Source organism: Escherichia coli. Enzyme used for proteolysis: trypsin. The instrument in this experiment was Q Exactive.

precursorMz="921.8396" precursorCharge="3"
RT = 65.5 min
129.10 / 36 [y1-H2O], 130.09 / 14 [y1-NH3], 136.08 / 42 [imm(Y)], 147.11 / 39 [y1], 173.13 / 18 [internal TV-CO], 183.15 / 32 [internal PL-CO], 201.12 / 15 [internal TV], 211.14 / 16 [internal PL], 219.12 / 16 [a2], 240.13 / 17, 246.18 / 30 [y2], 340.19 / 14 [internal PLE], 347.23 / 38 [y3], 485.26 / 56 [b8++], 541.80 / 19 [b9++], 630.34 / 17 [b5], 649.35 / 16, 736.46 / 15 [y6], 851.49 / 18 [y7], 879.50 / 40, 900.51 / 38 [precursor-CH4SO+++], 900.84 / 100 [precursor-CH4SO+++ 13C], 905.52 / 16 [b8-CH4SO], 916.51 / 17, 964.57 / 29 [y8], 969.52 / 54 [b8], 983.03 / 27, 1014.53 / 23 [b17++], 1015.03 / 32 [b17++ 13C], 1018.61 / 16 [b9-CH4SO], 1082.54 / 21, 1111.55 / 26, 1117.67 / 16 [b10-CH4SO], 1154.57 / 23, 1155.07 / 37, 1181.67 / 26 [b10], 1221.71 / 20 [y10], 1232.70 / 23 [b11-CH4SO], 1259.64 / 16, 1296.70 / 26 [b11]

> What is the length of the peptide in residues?
The peptide is 23 residues long.

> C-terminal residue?
Residue: lysine (K).

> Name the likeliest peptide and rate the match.
M[Oxidation]VVRQPLELVDM[Oxidation]VEKLDLYITVK - firm

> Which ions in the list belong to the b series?
b5, b8, b9, b10, b11 and b17.

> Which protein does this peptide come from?
Small ribosomal subunit protein uS9 (rpsI, P0A7X5), residues 46 to 68.

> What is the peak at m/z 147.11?
The peak at m/z 147.11 is assigned to y1, which represents the last residue (K), charge 1+.